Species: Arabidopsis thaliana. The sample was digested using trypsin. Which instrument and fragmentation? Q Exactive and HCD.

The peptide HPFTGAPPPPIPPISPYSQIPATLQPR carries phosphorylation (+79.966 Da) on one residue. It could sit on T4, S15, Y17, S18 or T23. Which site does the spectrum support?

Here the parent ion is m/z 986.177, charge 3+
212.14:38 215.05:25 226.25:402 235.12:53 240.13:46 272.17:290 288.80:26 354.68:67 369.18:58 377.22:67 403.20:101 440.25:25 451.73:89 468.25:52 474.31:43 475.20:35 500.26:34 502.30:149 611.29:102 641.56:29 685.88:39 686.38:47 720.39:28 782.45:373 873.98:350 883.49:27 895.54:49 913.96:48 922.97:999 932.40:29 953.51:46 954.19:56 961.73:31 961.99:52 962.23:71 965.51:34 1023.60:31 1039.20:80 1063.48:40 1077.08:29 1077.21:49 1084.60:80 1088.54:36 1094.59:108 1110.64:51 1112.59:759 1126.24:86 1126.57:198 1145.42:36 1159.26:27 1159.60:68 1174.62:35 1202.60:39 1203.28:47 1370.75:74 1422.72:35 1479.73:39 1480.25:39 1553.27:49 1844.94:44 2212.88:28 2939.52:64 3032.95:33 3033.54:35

Fits S15, not Y17: y12^2 at 685.88 and y12 at 1370.75. y12^2 at 685.88, y10 at 1110.64 and y12 at 1370.75: consistent with S15, not with S18. Judged by y7 at 782.45, y10 at 1110.64 and y12 at 1370.75, the fit is to S15 and not to T23. Result: site S15, HPFTGAPPPPIPPIS(+79.97)PYSQIPATLQPR.

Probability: 99%
Labelled peaks: [(272.17, "y2"), (782.45, "y7"), (895.54, "y8"), (1023.60, "y9"), (1110.64, "y10"), (1370.75, "y12"), (685.88, "y12^2"), (1844.94, "y16"), (922.97, "y16^2"), (235.12, "b2"), (611.29, "b6"), (354.68, "b7^2"), (403.20, "b8^2"), (451.73, "b9^2"), (500.26, "b10^2"), (1112.59, "b11"), (720.39, "y13-98^2"), (873.98, "y16-98^2"), (913.96, "y16-18^2"), (1094.59, "b11-18"), (1084.60, "a11"), (953.51, "prec-98^3"), (440.25, "int. TLQP"), (475.20, "int. PPIS(+79.97)"), (502.30, "int. PPPPI"), (686.38, "y12^2 iso1")]